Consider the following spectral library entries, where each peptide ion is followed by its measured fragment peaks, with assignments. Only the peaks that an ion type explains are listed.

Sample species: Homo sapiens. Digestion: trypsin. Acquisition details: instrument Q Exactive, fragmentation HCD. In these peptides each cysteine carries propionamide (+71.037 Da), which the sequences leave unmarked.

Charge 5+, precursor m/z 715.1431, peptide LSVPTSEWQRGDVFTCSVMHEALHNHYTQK
#1 mz[120.081] = 223 "F immonium"
#2 mz[129.102] = 176 "y1-H2O"
#3 mz[130.086] = 228 "y1-NH3"
#4 mz[136.076] = 1000 "Y immonium"
#5 mz[147.113] = 156 "y1"
#6 mz[159.092] = 70 "W immonium"
#7 mz[173.129] = 403 "a2"
#8 mz[183.113] = 264 "b2-H2O"
#9 mz[201.123] = 720 "b2"
#10 mz[282.181] = 848 "b3-H2O"
#11 mz[298.177] = 61 "int(VPT)"
#12 mz[376.220] = 158 "y3"
#13 mz[655.305] = 427 "y27 5+"
#14 mz[655.507] = 996 "y27 5+ M+1"
#15 mz[655.707] = 819 "y27 5+ M+2"
#16 mz[655.907] = 628 "y27 5+ M+3"
#17 mz[676.342] = 70 "y5"
#18 mz[689.339] = 150 "y11 2+"
#19 mz[754.856] = 321 "y12 2+"
#20 mz[790.380] = 162 "y6"
#21 mz[847.909] = 194 "y14 2+"
#22 mz[927.448] = 163 "y7"
#23 mz[934.932] = 224 "y15 2+"
#24 mz[953.444] = 71 "y23 3+"
#25 mz[953.777] = 156 "y23 3+ M+1"
#26 mz[985.457] = 284 "y16 2+"
#27 mz[1025.471] = 432 "y25 3+"
#28 mz[1025.806] = 974 "y25 3+ M+1"
#29 mz[1059.154] = 388 "y26 3+"
#30 mz[1059.489] = 969 "y26 3+ M+1"
#31 mz[1091.503] = 168 "y27 3+"
#32 mz[1241.618] = 71 "b11"
Match probability: 99%